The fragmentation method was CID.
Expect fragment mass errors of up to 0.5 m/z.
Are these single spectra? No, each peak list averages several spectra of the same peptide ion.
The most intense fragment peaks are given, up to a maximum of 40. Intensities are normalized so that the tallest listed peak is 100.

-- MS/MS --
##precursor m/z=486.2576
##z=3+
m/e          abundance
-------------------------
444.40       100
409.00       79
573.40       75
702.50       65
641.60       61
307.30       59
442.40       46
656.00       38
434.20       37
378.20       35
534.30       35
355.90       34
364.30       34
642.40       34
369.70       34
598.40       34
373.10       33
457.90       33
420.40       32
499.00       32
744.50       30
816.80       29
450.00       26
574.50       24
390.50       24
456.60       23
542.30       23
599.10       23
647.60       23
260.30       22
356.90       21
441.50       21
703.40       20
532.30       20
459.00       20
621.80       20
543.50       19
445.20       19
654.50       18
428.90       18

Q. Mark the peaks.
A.
y2 260.30
b6^2+ 378.20
y7^2+ 409.00
y4 444.40
y4 13C 445.20
b4 542.30
y5 573.40
y5 13C 574.50
y6 702.50
y6 13C 703.40

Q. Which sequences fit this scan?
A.
#1 FHAWVNEEALLK - confident

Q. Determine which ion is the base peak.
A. What appears at m/z 444.40 is y4, namely the last 4 residues (ALLK), charge 1+.